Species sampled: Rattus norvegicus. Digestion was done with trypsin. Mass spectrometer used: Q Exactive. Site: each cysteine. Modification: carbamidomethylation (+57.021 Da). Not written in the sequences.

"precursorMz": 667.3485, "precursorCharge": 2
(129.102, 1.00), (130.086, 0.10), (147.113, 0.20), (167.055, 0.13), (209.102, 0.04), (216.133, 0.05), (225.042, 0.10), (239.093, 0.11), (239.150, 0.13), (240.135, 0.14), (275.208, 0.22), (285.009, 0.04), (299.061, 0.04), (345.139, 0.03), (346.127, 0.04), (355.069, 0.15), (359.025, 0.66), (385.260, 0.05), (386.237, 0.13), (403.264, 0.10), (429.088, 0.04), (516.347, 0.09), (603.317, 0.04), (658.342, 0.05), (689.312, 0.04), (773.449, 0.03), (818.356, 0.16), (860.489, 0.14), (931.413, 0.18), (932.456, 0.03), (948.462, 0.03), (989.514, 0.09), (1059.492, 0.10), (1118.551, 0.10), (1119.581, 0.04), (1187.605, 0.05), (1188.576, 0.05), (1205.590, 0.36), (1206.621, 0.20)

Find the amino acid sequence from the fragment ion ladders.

Neutral mass 1332.682 Da (precursor m/z 667.3485, 2+).

y series, C-terminal residue first, counted from water plus a proton (19.018):
y1 147.113: +128.095 = K
y2 275.208: +128.095 = K
y3 403.264: +128.056 = Q
y4 516.347: +113.083 = L/I
y6 773.449: +257.102 = a gap that could be A + W, or C(+57.02) + P, or E + Q
y7 860.489: +87.040 = S
y8 989.514: +129.025 = E
y9 1118.551: +129.037 = E
y10 1205.590: +87.039 = S
How far from the last y ion to MH+? 128.10 = K

The b ladder begins at 1.007 (a proton) and is read from the N-terminus:
b2 216.133: +215.126 = a gap that could be K + S
b 689.312: +473.179 = a gap, left open
b 818.356: +129.044 = E
b 1059.492: +241.136 = a gap that could be L/I + Q
b 1187.605: +128.113 = K
MH+ less water exceeds the last b ion by 128.07, corresponding to K

Between the cleavages of b 689.312 and y 773.449, by the precursor mass: 128.06 = Q

Peptide match KSEESQEIQKK; calc. mass 1332.689 Da. These steps cannot tell L from I.

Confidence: near certain
Identified fragments:
y1	147.113
y2	275.208
y3	403.264
y4	516.347
y6	773.449
y7	860.489
y8	989.514
y9	1118.551
y10	1205.590
b2	216.133
b6	689.312
b7	818.356
b9	1059.492
b10	1187.605
y1-18	129.102
y1-17	130.086
y3-17	386.237
y10-17	1188.576
precursor-18(2+)	658.342
internal ESQ	345.139